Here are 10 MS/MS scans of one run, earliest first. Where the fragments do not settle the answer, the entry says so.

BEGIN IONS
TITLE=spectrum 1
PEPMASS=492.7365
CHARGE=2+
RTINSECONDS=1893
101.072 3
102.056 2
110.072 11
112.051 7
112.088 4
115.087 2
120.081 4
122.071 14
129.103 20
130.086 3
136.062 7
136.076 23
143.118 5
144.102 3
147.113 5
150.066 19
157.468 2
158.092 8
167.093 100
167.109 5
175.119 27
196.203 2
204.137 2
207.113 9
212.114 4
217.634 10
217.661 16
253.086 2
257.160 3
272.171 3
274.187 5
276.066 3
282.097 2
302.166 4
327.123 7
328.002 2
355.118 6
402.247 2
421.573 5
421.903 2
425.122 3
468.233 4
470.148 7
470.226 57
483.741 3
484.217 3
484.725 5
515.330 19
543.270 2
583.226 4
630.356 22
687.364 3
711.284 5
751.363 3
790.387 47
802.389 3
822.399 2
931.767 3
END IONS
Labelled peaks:
mz,ion
175.119,y1 +R
274.187,y2 +V
402.247,y3 +Q
515.330,y4 +L
630.356,y5 +D
790.387,y6 +C[+57.0215]
355.118,b2 +H[+57.0215]C[+57.0215]
470.148,b3 +D
583.226,b4 +L
711.284,b5 +Q
158.092,y1-17
257.160,y2-17
167.093,a1
327.123,a2
276.066,C[+57.0215]D internal
101.072,Q immonium
110.072,H immonium
112.088,R-17 immonium
Peptide call: H[+57.0215]C[+57.0215]DLQVR, 60%; or [+57.0215]-HC[+57.0215]DLQVR, 30%
Positional isomers that this scan does not fully resolve.
Neutral mass: 983.458 Da

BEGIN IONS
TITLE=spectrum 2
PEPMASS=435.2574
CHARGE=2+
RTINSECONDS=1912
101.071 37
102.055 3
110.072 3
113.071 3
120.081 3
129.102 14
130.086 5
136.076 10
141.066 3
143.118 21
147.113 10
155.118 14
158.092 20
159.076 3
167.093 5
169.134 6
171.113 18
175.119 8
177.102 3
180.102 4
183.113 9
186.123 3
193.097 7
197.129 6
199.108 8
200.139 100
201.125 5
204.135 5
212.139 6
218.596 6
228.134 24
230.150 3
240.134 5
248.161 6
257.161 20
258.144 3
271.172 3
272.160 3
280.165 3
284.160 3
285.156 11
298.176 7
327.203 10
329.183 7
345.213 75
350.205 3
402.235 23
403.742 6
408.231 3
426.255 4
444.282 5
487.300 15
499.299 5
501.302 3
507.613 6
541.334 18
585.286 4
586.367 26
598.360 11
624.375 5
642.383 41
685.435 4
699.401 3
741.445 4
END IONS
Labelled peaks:
mz,ion
147.113,y1 +K
248.161,y2 +T
345.213,y3 +P
444.282,y4 +V
541.334,y5 +P
271.172,y5^2+
642.383,y6 +T
741.445,y7 +V
228.134,b2 +[+57.0215]-AV
329.183,b3 +T
129.102,y1-18
130.086,y1-17
230.150,y2-18
327.203,y3-18
624.375,y6-18
101.071,a1
200.139,a2
426.255,precursor-18^2+
169.134,PV-28 internal
171.113,TP-28 internal
183.113,VT-18 internal
197.129,PV internal
199.108,TP internal
201.125,VT internal
280.165,VTP-18 internal
298.176,VTP internal
Peptide call: [+57.0215]-AVTPVPTK, 70%
Neutral mass: 868.500 Da

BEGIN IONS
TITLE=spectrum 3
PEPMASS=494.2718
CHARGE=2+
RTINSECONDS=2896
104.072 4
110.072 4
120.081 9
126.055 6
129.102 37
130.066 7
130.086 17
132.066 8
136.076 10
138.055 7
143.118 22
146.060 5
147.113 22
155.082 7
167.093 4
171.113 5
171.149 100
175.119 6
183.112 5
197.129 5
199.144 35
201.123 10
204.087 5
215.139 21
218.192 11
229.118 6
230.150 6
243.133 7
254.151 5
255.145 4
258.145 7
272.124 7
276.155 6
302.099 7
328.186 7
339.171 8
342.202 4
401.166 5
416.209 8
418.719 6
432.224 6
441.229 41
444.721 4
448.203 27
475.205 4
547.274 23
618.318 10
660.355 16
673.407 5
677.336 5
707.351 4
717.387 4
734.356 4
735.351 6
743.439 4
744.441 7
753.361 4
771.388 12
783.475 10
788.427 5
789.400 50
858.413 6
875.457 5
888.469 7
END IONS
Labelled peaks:
mz,ion
147.113,y1 +K
276.155,y2 +E
448.203,y3 +D[+57.0215]
547.274,y4 +V
660.355,y5 +I
789.400,y6 +E
888.469,y7 +V
199.144,b2 +VV
328.186,b3 +E
129.102,y1-18
130.086,y1-17
258.145,y2-18
771.388,y6-18
171.149,a2
201.123,VE-28 internal
215.139,EI-28 internal
229.118,VE internal
243.133,EI internal
272.124,VD[+57.0215] internal
302.099,D[+57.0215]E internal
342.202,VEI internal
401.166,VD[+57.0215]E internal
Peptide call: VVEIVD[+57.0215]EK, 75%
Neutral mass: 986.529 Da

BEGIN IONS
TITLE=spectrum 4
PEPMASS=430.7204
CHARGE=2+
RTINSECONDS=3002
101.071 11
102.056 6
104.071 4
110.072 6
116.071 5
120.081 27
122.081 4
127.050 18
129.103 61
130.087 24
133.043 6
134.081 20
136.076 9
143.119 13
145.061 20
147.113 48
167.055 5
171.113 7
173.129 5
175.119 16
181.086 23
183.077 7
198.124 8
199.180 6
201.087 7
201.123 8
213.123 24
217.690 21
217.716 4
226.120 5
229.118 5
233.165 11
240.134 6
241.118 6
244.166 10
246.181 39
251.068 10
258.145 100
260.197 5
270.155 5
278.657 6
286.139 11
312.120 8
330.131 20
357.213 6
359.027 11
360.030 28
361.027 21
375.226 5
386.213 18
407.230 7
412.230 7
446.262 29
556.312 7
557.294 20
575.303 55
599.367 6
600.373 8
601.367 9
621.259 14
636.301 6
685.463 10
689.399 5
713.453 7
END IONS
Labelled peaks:
mz,ion
147.113,y1 +K
246.181,y2 +V
375.226,y3 +E
446.262,y4 +A
575.303,y5 +E
286.139,b2 +[+57.0215]-DL
129.103,y1-18
130.087,y1-17
357.213,y3-18
557.294,y5-18
145.061,a1
258.145,a2
312.120,EAE-18 internal
330.131,EAE internal
102.056,E immonium
Peptide call: [+57.0215]-DLEAEVK, 50%; or D[+57.0215]LEAEVK, 20%
Positional isomers that this scan does not fully resolve.
Neutral mass: 859.426 Da

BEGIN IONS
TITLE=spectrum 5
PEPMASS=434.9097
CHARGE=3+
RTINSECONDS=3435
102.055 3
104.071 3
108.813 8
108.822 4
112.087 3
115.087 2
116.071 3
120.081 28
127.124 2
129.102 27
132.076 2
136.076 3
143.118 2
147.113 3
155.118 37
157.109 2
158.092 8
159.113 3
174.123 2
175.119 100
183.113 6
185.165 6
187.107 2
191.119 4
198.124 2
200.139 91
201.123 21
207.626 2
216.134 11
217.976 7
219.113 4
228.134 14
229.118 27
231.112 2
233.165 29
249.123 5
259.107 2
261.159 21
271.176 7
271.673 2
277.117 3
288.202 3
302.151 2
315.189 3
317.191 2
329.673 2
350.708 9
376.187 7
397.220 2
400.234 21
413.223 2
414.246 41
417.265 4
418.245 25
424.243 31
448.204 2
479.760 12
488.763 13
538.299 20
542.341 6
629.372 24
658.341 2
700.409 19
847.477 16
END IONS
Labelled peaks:
mz,ion
175.119,y1 +R
317.191,y3 +AA
414.246,y4 +P
207.626,y4^2+
542.341,y5 +K
271.673,y5^2+
629.372,y6 +S
315.189,y6^2+
700.409,y7 +A
350.708,y7^2+
847.477,y8 +F
424.243,y8^2+
488.763,y9^2+ +E
538.299,y10^2+ +V
228.134,b2 +[+57.0215]-GI
157.109,y1-18
158.092,y1-17
397.220,y4-17
479.760,y9-18^2+
200.139,a2
191.119,FA-28 internal
198.124,SK-18 internal
201.123,VE-28 internal
216.134,SK internal
219.113,FA internal
229.118,VE internal
249.123,EF-28 internal
259.107,EF-18 internal
277.117,EF internal
376.187,VEF internal
102.055,E immonium
112.087,R-17 immonium
120.081,F immonium
Peptide call: [+57.0215]-GIVEFASKPAAR, 70%
Neutral mass: 1301.707 Da

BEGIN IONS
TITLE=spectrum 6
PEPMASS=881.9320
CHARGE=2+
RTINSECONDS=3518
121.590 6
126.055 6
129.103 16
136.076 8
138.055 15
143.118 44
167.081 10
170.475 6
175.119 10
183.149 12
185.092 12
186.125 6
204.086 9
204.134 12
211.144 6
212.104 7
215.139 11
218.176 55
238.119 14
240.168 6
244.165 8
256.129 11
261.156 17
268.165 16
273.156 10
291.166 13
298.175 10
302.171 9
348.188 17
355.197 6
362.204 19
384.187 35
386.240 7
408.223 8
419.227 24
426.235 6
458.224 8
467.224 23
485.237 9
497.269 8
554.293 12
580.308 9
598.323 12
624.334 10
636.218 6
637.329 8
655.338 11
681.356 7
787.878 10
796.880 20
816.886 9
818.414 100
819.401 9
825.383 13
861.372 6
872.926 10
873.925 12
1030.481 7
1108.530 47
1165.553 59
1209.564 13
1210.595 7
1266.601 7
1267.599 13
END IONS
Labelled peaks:
mz,ion
204.134,y2 +GK
291.166,y3 +S
362.204,y4 +A
624.334,y6 +YV
1108.530,y11
1209.564,y12 +T
796.880,y16^2+
268.165,b2 +[+57.0215]-LP
355.197,b3 +S
426.235,b4 +A
554.293,b5 +Q
655.338,b6 +T
129.103,y1-18
186.125,y2-18
273.156,y3-18
787.878,y16-18^2+
408.223,b4-18
637.329,b6-18
143.118,a1
240.168,a2
872.926,precursor-18^2+
238.119,PSA-18 internal
256.129,PSA internal
384.187,PSAQ internal
485.237,PSAQT internal
136.076,Y immonium
Peptide call: [+57.0215]-LPSAQTPNGTDYVASGK, 70%
Neutral mass: 1761.849 Da

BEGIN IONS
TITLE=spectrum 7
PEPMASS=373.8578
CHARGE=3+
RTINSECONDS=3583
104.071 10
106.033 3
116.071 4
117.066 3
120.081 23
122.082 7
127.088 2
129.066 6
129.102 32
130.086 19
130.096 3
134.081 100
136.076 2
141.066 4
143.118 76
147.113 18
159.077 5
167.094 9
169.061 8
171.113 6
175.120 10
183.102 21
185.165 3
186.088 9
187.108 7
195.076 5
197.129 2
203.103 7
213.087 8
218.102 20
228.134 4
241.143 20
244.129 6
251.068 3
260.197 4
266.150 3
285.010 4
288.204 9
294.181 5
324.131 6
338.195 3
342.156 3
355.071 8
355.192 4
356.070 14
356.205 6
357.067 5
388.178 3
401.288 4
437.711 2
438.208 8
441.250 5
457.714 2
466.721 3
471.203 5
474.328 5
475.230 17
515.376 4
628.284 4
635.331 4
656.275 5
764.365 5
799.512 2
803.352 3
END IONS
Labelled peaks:
mz,ion
147.113,y1 +K
294.181,y2 +F
441.250,y3 +F
635.331,y4 +H[+57.0215]
764.365,y5 +E
475.230,y7^2+ +GQ
171.113,b2 +GI
228.134,b3 +G
129.102,y1-18
130.086,y1-17
437.711,y6-18^2+
438.208,y6-17^2+
466.721,y7-17^2+
143.118,a2
120.081,F immonium
Peptide call: GIGQEH[+57.0215]FFK, 75%
Neutral mass: 1118.552 Da

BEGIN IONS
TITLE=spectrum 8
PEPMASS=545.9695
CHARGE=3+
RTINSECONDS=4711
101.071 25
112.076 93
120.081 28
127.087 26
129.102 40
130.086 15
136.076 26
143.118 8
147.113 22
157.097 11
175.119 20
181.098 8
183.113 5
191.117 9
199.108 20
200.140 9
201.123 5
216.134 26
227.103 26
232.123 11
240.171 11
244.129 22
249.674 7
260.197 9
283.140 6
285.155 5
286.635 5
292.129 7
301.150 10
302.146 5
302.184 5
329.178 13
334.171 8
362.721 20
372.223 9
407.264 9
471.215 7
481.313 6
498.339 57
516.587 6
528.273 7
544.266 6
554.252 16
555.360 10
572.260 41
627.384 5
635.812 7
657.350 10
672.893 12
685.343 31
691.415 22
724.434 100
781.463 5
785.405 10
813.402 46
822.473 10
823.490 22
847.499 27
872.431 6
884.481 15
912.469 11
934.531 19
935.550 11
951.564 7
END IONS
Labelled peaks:
mz,ion
175.119,y1 +R
498.339,y4 +PIL
249.674,y4^2+
627.384,y5 +E
724.434,y6 +P
362.721,y6^2+
951.564,y8 +QV
471.215,b3 +[+57.0215]-RPC[+57.0215]
572.260,b4 +T
286.635,b4^2+
685.343,b5 +I
813.402,b6 +Q
912.469,b7 +V
481.313,y4-17
934.531,y8-17
227.103,b3-18^2+
554.252,b4-18
334.171,b5-18^2+
544.266,a4
657.350,a5
785.405,a6
884.481,a7
101.071,Q immonium
Peptide call: [+57.0215]-RPC[+57.0215]TIQVPEPILR, 70%
Neutral mass: 1634.887 Da

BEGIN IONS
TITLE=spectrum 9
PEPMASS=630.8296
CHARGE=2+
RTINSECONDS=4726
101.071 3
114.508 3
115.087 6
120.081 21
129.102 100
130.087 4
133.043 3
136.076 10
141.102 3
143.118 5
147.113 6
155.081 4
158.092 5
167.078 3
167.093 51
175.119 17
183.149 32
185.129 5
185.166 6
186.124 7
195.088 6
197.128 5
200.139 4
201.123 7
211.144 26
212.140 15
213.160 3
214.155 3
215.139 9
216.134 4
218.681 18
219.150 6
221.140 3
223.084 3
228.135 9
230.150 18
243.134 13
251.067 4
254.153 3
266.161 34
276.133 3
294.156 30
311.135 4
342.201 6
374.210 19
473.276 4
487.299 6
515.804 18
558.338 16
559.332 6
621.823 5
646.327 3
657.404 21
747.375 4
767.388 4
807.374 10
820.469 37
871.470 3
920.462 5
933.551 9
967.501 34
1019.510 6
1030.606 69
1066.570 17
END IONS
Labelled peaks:
mz,ion
175.119,y1 +R
967.501,y8
1066.570,y9 +V
294.156,b2 +H[+57.0215]V
767.388,b6
158.092,y1-17
167.093,a1
266.161,a2
621.823,precursor-18^2+
120.081,F immonium
133.043,C(cam) immonium
Peptide call: H[+57.0215]VSLC[+57.0215]IFTAR, 30%
Neutral mass: 1259.645 Da

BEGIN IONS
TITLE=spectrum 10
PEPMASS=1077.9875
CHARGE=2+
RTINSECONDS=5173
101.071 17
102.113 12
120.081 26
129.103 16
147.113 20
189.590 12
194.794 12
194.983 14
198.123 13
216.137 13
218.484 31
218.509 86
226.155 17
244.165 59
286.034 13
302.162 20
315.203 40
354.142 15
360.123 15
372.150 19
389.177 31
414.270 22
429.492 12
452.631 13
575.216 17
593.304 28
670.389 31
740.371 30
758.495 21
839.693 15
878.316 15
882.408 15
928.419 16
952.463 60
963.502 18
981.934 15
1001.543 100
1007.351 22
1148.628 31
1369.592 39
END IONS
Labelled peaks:
mz,ion
147.113,y1 +K
244.165,y2 +P
315.203,y3 +A
414.270,y4 +V
670.389,y7 +GAQ
1001.543,y10 +PSF
1148.628,y11 +F
575.216,b5
878.316,b8 +SSE
1007.351,b9 +E
129.103,y1-18
226.155,y2-18
101.071,a1
198.123,a2
360.123,PDM[+15.9949] internal
120.081,F immonium
Peptide call: [+57.0215]-APDM[+15.9949]SSSEEFPSFGAQVAPK, 30%; or APD[+57.0215]M[+15.9949]SSSEEFPSFGAQVAPK, 5%
Positional isomers that this scan does not fully resolve.
Neutral mass: 2153.960 Da

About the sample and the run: organism=Homo sapiens. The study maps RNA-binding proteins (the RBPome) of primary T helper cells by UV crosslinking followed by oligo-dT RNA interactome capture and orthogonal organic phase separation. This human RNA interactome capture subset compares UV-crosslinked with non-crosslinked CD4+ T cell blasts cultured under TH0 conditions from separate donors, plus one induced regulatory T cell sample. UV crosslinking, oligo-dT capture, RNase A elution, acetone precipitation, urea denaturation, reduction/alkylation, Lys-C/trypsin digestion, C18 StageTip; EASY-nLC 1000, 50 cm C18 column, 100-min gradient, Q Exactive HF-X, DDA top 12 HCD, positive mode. Digestion: trypsin. Fragmentation: HCD.